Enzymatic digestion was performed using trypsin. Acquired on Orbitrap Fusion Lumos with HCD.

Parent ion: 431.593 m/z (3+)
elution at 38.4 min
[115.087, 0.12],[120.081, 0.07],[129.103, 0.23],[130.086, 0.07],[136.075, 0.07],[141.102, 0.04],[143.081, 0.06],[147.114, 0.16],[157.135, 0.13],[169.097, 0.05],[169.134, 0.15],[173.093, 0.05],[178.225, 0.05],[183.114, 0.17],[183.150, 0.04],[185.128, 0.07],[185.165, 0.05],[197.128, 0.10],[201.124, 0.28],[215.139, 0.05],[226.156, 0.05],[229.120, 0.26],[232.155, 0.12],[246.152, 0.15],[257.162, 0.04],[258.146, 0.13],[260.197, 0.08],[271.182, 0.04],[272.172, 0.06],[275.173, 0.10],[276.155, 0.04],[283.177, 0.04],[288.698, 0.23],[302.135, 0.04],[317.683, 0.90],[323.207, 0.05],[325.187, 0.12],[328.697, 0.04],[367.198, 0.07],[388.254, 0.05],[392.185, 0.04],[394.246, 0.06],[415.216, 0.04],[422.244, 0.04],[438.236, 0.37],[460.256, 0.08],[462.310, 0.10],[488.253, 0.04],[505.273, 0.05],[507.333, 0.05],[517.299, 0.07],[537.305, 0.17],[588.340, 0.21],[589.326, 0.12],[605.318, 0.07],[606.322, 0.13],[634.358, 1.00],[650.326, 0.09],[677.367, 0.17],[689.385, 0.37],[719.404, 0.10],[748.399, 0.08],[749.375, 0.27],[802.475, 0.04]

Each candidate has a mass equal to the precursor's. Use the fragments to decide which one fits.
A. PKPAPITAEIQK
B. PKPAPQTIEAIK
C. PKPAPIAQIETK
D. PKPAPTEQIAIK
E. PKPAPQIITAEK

Choose A, PKPAPITAEIQK.

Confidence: 99%
Annotation:
147.114  y1
275.173  y2
388.254  y3
517.299  y4
588.340  y5
689.385  y6
802.475  y7
226.156  b2
323.207  b3
394.246  b4
246.152  b5^2
129.103  y1-H2O
130.086  y1-NH3
257.162  y2-H2O
258.146  y2-NH3